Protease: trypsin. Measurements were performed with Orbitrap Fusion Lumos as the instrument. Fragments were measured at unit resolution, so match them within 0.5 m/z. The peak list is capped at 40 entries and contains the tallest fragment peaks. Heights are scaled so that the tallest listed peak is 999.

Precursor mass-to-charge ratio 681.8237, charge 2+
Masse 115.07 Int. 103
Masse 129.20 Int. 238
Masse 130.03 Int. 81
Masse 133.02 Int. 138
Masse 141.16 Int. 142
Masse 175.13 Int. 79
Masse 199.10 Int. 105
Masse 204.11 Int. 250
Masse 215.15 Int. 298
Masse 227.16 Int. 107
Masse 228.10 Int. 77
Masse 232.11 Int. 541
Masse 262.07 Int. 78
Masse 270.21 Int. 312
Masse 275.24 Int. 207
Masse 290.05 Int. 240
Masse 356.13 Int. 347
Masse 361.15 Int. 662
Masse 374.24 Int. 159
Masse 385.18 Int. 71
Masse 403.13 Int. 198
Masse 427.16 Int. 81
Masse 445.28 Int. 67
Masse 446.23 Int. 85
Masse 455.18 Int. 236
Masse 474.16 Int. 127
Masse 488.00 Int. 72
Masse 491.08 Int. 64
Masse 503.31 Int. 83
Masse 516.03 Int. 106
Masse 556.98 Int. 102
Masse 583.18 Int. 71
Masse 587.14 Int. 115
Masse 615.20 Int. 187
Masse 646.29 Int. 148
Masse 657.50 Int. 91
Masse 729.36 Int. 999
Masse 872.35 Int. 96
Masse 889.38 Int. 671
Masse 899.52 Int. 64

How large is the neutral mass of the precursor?
(m/z − 1.00728) × 2 = 1361.633 Da.

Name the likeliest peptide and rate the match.
1) AC[+57.0215]ELC[+57.0215]PEEVKK (very high, 99%)

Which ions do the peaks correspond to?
[(275.24, "y2"), (374.24, "y3"), (503.31, "y4"), (729.36, "y6"), (889.38, "y7"), (445.28, "y7^2"), (646.29, "y10^2"), (232.11, "b2"), (361.15, "b3"), (474.16, "b4"), (872.35, "y7-17"), (204.11, "a2"), (446.23, "a4"), (356.13, "y3-18 or y6-18^2")]

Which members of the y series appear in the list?
y2, y3, y4, y6, y7 and y10.